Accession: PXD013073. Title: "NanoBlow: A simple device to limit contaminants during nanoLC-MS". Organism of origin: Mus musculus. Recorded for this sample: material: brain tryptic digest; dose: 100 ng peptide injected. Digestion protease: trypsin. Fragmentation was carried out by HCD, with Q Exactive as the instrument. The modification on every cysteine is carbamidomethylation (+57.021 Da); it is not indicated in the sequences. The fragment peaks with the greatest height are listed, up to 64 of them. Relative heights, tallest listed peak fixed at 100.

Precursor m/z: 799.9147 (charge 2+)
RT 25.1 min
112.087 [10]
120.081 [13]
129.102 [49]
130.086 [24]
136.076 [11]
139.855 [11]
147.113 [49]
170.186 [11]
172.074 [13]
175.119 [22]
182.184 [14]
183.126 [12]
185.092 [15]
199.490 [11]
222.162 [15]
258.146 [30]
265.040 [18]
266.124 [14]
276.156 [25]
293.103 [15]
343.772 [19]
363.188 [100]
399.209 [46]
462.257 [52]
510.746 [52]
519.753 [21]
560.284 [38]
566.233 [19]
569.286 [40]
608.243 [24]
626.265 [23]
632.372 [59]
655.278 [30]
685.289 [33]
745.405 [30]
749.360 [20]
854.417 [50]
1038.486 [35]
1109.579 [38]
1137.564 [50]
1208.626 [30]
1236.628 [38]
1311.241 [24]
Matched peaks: imm. R-NH3 112.087, y1-H2O+ 129.102, y1-NH3+ 130.086, y1+ 147.113, int PS 185.092, y2-H2O+ 258.146, y2+ 276.156, y3+ 363.188, b5+ 399.209, y4+ 462.257, b12-H2O++ 510.746, b12++ 519.753, b13-H2O++ 560.284, b13++ 569.286, y7+ 745.405, b9-H2O+ 749.360, b10+ 854.417, b12+ 1038.486, b13+ 1137.564, b14+ 1236.628
Candidate: AGGGRPSSPSPSVVSEK
Match probability: 90%
Alternative assignments: -
Explained intensity: 62%
Backbone bonds with an ion: 7 of 16
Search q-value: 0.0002
Source protein: Calcium-dependent secretion activator 1 (Cadps, Q80TJ1)
Location: 82-98
Species: Mus musculus
Observed mass: 1597.815 Da
Stretches of unproven order: A1-R5, P6-S10, P11-S12